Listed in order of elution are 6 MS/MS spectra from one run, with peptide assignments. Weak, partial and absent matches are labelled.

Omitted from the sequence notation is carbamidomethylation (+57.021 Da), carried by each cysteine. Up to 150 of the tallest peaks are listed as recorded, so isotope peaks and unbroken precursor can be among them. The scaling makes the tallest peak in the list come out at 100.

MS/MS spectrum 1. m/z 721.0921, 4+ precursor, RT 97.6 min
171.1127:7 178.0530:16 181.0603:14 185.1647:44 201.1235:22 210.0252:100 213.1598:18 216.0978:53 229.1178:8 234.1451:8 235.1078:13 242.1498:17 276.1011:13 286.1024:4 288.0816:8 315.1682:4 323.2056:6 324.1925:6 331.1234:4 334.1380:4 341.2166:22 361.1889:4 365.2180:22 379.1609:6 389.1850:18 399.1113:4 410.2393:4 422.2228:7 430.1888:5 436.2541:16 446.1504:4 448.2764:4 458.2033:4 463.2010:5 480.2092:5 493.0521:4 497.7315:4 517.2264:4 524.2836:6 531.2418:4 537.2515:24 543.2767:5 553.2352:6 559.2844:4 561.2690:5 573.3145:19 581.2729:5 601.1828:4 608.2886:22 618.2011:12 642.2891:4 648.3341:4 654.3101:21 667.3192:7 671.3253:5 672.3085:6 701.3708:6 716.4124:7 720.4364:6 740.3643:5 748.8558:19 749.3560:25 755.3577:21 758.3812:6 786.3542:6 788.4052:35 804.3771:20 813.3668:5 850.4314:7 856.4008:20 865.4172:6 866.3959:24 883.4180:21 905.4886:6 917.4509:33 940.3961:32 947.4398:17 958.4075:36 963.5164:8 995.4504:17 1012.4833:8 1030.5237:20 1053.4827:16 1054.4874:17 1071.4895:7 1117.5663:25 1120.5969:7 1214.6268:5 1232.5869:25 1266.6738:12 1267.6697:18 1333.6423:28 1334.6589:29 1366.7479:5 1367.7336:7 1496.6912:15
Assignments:
mz,ion
365.2180,y3 +FAK
436.2541,y4 +A
573.3145,y5 +H
701.3708,y6 +Q
788.4052,y7 +S
917.4509,y8 +E
1030.5237,y9 +L
1117.5663,y10 +S
559.2844,y10 2+
1232.5869,y11 +D
1333.6423,y12 +T
667.3192,y12 2+
1496.6912,y13 +Y
748.8558,y13 2+
856.4008,y15 2+ +SQ
242.1498,b2 +QL
341.2166,b3 +V
671.3253,b6 +SNE
786.3542,b7 +N(+0.98)
958.4075,b9 +GD
1071.4895,b10 +L
201.1235,y2-NH3
608.2886,y11-NH3 2+
804.3771,y14-NH3 2+
323.2056,b3-H2O
324.1925,b3-NH3
410.2393,b4-H2O
524.2836,b5-H2O
654.3101,b6-NH3
940.3961,b9-H2O
1053.4827,b10-H2O
185.1647,int(LV-CO)
213.1598,int(LV)
216.0978,int(SQ)
229.1178,int(DL)
288.0816,int(N(+0.98)GD)
315.1682,int(VSQ)
331.1234,int(SNE)
379.1609,int(SQY)
430.1888,int(VSNE)
446.1504,int(SNEN(+0.98))
480.2092,int(SQYT)
749.3560,y13 2+ isotope
1054.4874,b10-H2O isotope
Peptide matches: {"QLVSNEN(+0.98)GDLVSQYTDSLESQHAFAK": 0.90, "QLVSN(+0.98)ENGDLVSQYTDSLESQHAFAK": 0.10}
These differ only in where the modification sits.
Precursor mass error: -0.7 ppm; Source protein: Fibrinogen beta chain (LOC106578170, A0A1S3NAJ7)

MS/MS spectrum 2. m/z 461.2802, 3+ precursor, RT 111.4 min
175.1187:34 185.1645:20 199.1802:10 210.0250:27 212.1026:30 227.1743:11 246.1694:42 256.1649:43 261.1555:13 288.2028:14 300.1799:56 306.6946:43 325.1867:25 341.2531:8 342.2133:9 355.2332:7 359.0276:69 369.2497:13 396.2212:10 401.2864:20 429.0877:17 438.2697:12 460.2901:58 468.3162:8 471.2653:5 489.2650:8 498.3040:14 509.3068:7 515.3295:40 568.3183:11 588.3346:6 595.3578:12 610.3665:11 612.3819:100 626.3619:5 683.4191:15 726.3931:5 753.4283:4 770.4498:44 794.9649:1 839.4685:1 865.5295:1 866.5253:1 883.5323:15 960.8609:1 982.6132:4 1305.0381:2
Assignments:
mz,ion
175.1187,y1 +R
288.2028,y2 +L
401.2864,y3 +L
515.3295,y4 +N
612.3819,y5 +P
306.6946,y5 2+
683.4191,y6 +A
342.2133,y6 2+
498.3040,y4-NH3
595.3578,y5-NH3
325.1867,int(PNL)
396.2212,int(APNL)
438.2697,int(PNLL)
Peptide matches: {"NLAIVWAPNLLR selected as M+2": 0.98}
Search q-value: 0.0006

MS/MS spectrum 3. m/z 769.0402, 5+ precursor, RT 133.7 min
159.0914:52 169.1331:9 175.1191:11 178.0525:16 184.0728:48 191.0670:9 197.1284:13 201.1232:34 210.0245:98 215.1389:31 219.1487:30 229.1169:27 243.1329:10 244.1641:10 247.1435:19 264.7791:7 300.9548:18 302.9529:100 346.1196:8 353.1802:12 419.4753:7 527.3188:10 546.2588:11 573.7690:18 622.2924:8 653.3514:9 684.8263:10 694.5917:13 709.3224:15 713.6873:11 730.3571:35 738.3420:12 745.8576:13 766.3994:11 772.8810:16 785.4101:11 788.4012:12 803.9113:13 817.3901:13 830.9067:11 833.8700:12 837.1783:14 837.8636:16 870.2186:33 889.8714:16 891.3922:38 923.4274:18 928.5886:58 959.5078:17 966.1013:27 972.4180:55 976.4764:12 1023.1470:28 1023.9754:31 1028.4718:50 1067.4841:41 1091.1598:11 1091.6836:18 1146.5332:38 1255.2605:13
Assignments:
mz,ion
175.1191,y1 +R
928.5886,y8
966.1013,y17 2+
1091.1598,y19 2+ +HL
243.1329,b2 +EL
215.1389,a2
Peptide matches: {"ELMESEVEGGGLVLTLHLPRPPLSNIKPVLLLAFR selected as M+3": 0.55}

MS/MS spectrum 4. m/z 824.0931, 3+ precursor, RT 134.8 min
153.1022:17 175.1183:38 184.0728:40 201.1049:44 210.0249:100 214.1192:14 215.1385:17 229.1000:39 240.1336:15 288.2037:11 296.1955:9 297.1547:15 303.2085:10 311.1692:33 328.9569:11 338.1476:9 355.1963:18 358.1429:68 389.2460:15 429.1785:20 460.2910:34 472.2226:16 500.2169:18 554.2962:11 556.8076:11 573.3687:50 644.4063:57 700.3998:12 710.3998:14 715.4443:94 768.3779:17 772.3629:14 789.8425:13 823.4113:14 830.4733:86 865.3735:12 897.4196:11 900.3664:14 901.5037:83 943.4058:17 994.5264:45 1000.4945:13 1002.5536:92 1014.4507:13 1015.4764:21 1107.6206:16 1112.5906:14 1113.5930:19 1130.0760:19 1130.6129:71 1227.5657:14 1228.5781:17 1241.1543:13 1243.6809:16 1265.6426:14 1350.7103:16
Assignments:
mz,ion
175.1183,y1 +R
288.2037,y2 +L
389.2460,y3 +T
460.2910,y4 +A
573.3687,y5 +L
644.4063,y6 +A
715.4443,y7 +A
830.4733,y8 +D
901.5037,y9 +A
1002.5536,y10 +T
1130.6129,y11 +Q
1243.6809,y12 +I
214.1192,b2 +(+43.01)-GL
311.1692,b3 +P
1227.5657,b12
1112.5906,y11-H2O
1113.5930,y11-NH3
556.8076,y11-H2O 2+
201.1049,int(PM-CO)
215.1385,int(TL)
229.1000,int(PM)
358.1429,int(PME)
429.1785,int(PMEA)
500.2169,int(PMEAA)
1228.5781,b12 isotope
Peptide matches: {"(+43.01)-GLPMEAAEDKAAIQTADAALATLR": 0.85}
Precursor mass error: +1.7 ppm; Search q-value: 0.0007; Source protein: Apolipoprotein B-100 (LOC106571178, A0A1S3M854)

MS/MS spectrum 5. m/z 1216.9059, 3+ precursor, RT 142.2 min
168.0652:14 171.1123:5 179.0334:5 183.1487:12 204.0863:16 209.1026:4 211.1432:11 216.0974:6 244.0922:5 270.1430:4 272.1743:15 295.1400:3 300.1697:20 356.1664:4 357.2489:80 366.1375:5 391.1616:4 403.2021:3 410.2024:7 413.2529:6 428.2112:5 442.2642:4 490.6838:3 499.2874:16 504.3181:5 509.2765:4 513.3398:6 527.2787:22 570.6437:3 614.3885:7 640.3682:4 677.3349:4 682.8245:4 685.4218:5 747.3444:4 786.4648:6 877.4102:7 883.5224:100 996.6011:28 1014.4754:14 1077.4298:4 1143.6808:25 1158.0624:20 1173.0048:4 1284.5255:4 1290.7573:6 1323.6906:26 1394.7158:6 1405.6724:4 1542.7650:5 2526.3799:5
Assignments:
mz,ion
357.2489,y3 +PLK
513.3398,y5 +GV
614.3885,y6 +T
685.4218,y7 +A
786.4648,y8 +T
883.5224,y9 +P
442.2642,y9 2+
996.6011,y10 +L
1143.6808,y11 +F
1290.7573,y12 +F
171.1123,b2 +GL
403.2021,b4 +MT
183.1487,int(LP-CO)
209.1026,int(AH)
211.1432,int(LP)
216.0974,int(TN)
244.0922,int(NE)
270.1430,int(PTA)
391.1616,int(NEF)
428.2112,int(PTATG)
527.2787,int(PTATGV)
Peptide matches: {"GLMTNTDNEVFAHYIFM(+15.99)DNEFFLPTATGVPLK": 0.80, "GLM(+15.99)TNTDNEVFAHYIFMDNEFFLPTATGVPLK": 0.05}
These differ only in where the modification sits.
Source protein: Apolipoprotein B-100 isoform X1 (apobb.1, A0A1S3M8X5)

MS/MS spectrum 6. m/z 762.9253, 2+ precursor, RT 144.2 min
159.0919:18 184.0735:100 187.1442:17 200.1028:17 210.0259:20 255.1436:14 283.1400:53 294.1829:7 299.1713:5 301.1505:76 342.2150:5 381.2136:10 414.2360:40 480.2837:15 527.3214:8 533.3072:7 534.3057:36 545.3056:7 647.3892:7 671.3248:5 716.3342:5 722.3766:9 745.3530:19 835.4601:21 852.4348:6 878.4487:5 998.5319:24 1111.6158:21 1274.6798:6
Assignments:
mz,ion
294.1829,y2 +FK
381.2136,y3 +S
480.2837,y4 +V
722.3766,y6 +NQ
835.4601,y7 +L
998.5319,y8 +Y
1111.6158,y9 +I
301.1505,b3 +(+43.01)-GSL
414.2360,b4 +I
527.3214,b5 +I
283.1400,b3-H2O
Peptide matches: {"(+43.01)-GSLIIYLNQVSFK": 0.85}
Precursor mass error: +0.8 ppm; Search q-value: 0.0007; Source protein: LOW QUALITY PROTEIN: complement C3 (LOC106586139, A0A1S3PMF1)

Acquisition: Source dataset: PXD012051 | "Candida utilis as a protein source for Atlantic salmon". The specimen is from Salmo salar. Experimental condition: material: blood plasma. Digestion: trypsin. Acquisition instrument: Q Exactive.